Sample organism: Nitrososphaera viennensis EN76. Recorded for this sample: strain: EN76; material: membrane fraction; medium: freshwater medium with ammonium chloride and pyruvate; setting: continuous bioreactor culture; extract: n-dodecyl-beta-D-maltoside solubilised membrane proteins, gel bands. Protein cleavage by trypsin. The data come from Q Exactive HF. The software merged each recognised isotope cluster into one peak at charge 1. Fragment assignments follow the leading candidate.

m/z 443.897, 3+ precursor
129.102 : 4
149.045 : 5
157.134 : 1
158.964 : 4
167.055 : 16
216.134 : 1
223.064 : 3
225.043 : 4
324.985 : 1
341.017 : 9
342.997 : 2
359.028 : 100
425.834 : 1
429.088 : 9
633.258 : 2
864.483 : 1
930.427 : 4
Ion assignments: a2 = 157.134, y6 = 633.258, y9 = 930.427
Sequence: IASKPTVGGDRDN - 0.60